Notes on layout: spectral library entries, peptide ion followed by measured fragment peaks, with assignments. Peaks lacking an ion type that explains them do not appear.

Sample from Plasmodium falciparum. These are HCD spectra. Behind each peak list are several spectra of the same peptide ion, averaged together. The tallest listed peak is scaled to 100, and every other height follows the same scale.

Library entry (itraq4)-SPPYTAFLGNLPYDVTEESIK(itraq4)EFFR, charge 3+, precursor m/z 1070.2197
136.076 38 Y immonium, 145.109 23 intact tag, 175.119 29 y1
204.146 16 a1, 232.142 40 b1, 233.129 20 internal-PY-CO
261.124 16 internal-PY, 285.156 30 internal-LGN, 358.177 20 internal-PPY
376.151 64 internal-PYD, 459.224 20 internal-PPYT, 469.256 22 y3
530.263 23 internal-PPYTA, 589.311 18 b4, 672.350 16 b5-H2O
677.333 22 internal-PPYTAF, 715.378 16 y10^2, 761.396 50 b6
764.912 33 y11^2, 908.464 45 b7, 952.484 83 y14^2
993.177 100 y24^3, 1021.550 16 b8, 1078.570 15 b9
1094.556 23 y17^2, 1192.610 19 b10, 1199.658 21 y8
1429.745 23 y10
Estimated confidence: confident

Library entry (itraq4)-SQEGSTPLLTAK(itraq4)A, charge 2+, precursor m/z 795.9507
145.109 22 intact tag, 344.241 8 y2-H2O, 360.200 15 b2
362.252 86 y2, 433.289 50 y3, 461.249 18 a3
489.242 90 b3, 534.337 100 y4, 546.264 49 b4
605.302 10 a5, 615.285 40 b5-H2O, 633.295 39 b5
647.420 46 y5, 706.352 8 a6, 716.333 50 b6-H2O
734.343 26 b6, 751.426 41 b12^2, 768.508 19 internal-PLLTAK(itraq4)
786.945 30 precursor-H2O^2, 857.557 96 y7, 944.480 14 b8
958.602 14 y8, 1102.658 12 y10
Estimated confidence: confident

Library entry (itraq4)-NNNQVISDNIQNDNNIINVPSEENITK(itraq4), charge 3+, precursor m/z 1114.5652
145.109 12 intact tag, 200.141 12 internal-QV-CO, 228.136 18 internal-QV
229.094 20 internal-NN, 230.078 16 internal-DN, 291.217 38 y1
342.179 9 internal-NQV, 344.122 10 internal-NDN, 392.265 31 y2
487.239 12 b3, 505.352 8 y3, 531.288 11 y8^2
557.222 8 internal-PSEEN, 619.393 13 y4, 670.306 8 internal-PSEENI
697.344 9 b5-NH3, 714.369 64 b5, 827.454 48 b6
964.516 8 y7, 1029.516 11 b8, 1044.548 9 y8-NH3
1061.565 100 y8, 1143.559 15 b9, 1256.641 11 b10
1274.679 13 y10, 1387.757 9 y11
Estimated confidence: confident

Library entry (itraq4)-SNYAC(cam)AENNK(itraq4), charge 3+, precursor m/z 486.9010
102.055 29 E immonium, 133.044 46 C(cam) immonium, 136.076 56 Y immonium
145.109 40 intact tag, 201.088 8 internal-AE, 232.141 8 b1
291.216 100 y1, 346.186 41 b2, 388.233 15 y2-NH3
405.260 39 y2, 481.255 48 a3, 502.277 21 y3-NH3
509.250 93 b3, 519.304 45 y3, 552.293 8 a4
580.288 66 b4, 630.335 13 y4-H2O, 631.317 12 y4-NH3
648.350 14 y4, 702.357 7 y5-NH3, 712.325 8 a5
719.385 10 y5, 740.319 16 b5
Estimated confidence: confident